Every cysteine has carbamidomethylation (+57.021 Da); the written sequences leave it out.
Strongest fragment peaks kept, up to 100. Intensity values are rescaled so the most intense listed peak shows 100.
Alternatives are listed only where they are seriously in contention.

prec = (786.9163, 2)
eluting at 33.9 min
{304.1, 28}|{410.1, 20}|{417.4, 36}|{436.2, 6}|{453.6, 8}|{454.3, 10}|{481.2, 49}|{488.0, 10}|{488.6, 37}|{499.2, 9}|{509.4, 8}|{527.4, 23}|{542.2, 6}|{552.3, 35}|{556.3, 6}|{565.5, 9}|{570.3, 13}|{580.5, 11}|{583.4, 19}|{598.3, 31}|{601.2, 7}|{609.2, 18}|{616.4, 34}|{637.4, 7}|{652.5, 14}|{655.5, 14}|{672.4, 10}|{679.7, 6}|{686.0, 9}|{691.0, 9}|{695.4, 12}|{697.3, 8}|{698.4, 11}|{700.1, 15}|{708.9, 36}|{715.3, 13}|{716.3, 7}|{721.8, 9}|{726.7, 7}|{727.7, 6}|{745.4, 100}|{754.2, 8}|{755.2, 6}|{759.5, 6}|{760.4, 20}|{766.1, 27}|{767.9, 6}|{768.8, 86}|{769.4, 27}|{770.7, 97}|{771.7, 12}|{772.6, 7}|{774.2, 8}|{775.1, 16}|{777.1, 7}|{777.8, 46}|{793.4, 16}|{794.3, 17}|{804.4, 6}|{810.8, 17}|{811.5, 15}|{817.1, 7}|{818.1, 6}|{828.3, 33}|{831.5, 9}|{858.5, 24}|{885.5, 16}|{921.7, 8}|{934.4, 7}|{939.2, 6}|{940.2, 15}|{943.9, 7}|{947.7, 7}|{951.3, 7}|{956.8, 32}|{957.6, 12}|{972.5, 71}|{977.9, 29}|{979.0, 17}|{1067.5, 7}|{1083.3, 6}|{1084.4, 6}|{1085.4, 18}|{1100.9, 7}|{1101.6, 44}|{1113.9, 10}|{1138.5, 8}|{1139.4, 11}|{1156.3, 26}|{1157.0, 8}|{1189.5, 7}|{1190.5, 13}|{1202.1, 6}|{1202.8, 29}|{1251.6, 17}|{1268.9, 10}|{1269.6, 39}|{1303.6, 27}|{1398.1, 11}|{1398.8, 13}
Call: GVLTTENIEQAIER, 0.99
Chemical formula: C66H113N19O25
Monoisotopic mass: 1571.8155 Da
Intensity explained: 38%
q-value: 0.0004
Species: Acetobacterium wieringae
Measured neutral mass: 1571.818 Da
Peptide ends: one end was not made by the enzyme
Stretches of unproven order: G1-V2, E13-R14
Labelled peaks: {"y2": 304.1, "y3": 417.4, "b5-H2O": 454.3, "y5-H2O": 598.3, "b6": 601.2, "y5": 616.4, "y11++": 652.5, "b7-H2O": 697.3, "b7-NH3": 698.4, "y12++": 708.9, "b7": 715.3, "b7 isotope": 716.3, "y6": 745.4, "precursor-H2O++": 777.8, "b8": 828.3, "y7": 858.5, "y8": 972.5, "b10-H2O": 1067.5, "b10": 1085.4, "y9": 1101.6, "b11-H2O": 1138.5, "b12-H2O": 1251.6, "b12": 1269.6, "y11": 1303.6, "b13 or y12-H2O": 1398.8}

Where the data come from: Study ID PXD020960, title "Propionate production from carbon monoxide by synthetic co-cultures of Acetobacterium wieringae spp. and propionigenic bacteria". Species in the dataset: Acetobacterium wieringae and Anaerotignum neopropionicum DSM 3847. Experimental condition: strain: Acetobacterium wieringae strain JM + Anaerotignum neopropionicum DSM 3847; material: cell pellet; treatment: carbon monoxide with 20 mM acetate; medium: basal medium with 1 mM formate, 0.1 g/L yeast extract, 20 mM acetate, CO/N2/CO2 (50:30:20) headspace; time: day 4; extract: SDS lysate, in-gel trypsin digest; fraction: gel slice 2. The proteins had been digested by trypsin. Mass spectrometer: LTQ Orbitrap. Fragmentation method: CID. Expect fragment mass errors of up to 0.5 m/z.